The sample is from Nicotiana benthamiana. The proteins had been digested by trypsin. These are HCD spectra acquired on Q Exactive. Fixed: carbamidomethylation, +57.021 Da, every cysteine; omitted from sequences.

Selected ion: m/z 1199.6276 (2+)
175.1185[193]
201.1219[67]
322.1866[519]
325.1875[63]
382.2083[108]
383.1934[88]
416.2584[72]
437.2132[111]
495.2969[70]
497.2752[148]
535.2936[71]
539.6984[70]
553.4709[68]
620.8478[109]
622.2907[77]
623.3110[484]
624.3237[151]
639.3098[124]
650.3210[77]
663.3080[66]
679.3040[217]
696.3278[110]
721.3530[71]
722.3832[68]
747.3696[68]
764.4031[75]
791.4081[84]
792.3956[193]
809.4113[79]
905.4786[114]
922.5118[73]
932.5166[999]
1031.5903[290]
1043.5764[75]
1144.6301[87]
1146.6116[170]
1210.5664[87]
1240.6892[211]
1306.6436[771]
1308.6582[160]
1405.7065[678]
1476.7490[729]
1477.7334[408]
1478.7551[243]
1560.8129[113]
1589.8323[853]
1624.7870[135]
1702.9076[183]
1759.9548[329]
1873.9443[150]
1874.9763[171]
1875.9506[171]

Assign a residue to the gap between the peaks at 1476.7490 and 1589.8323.
The residue mass of leucine or isoleucine (L/I) is 113.0841, which matches the gap of 113.0833.

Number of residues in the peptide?
Length: 23 residues.

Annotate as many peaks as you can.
{"175.1185": "y1+", "322.1866": "y2+", "325.1875": "int. PLN", "382.2083": "int. GPLN", "383.1934": "int. DGPL", "437.2132": "y3+", "622.2907": "b7-NH3+", "623.3110": "y5+", "639.3098": "b7+", "679.3040": "b8-NH3+", "696.3278": "b8+", "722.3832": "y6+", "791.4081": "b9-H2O+", "792.3956": "b9-NH3+", "809.4113": "b9+", "905.4786": "b10-NH3+", "922.5118": "b10+", "932.5166": "y8+", "1031.5903": "y9+", "1146.6116": "y10+", "1306.6436": "y11+", "1405.7065": "y12+", "1476.7490": "y13+", "1589.8323": "y14+", "1702.9076": "y15+", "1759.9548": "y16+"}

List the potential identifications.
1. AADGPLNGILAVCDVPLVSVDFR - 99%

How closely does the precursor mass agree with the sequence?
The calculated value is m/z 1199.6254, and the resulting error is +1.8 ppm.

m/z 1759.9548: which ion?
That peak, m/z 1759.9548, is y16+: the last 16 residues (GILAVCDVPLVSVDFR), charge 1+.

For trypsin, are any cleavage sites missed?
No site was missed.